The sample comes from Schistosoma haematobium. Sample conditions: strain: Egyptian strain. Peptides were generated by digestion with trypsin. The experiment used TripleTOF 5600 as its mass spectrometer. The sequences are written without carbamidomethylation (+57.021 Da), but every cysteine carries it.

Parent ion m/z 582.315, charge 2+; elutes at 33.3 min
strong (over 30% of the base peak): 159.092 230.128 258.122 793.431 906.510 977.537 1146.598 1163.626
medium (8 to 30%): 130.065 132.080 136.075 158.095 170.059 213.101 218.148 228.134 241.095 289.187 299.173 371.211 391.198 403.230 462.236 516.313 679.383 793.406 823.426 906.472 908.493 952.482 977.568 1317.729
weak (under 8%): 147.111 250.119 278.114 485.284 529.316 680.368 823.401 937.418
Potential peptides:
  WALNYLNAAK - 0.99
Chemical formula: C55H82N14O14
Monoisotopic mass: 1162.6135 Da
Explained intensity: 68%
Cleavages seen: 9 of 9
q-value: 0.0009
From protein: Secretory glyco k5-like protein (MS3_00010619, A0A922LK77)
Residues: 96-105
Species: Schistosoma haematobium
Precursor neutral mass: 1162.615 Da
Residues the ladder does not order: none
Interpreted peaks: y1 at 147.11 | y2 at 218.15 | y3 at 289.19 | y4 at 403.23 | y5 at 516.31 | y6 at 679.38 | y7 at 793.43 | y8 at 906.51 | y9 at 977.54 | b2 at 258.12 | b3 at 371.21 | a2 at 230.13 | prec at 1163.63 | internal LN at 228.13 | internal NY-CO at 250.12 | internal NY at 278.11 | internal ALN at 299.17 | internal LNY at 391.20 | internal ALNY at 462.24 | imm(Y) at 136.08 | imm(W) at 159.09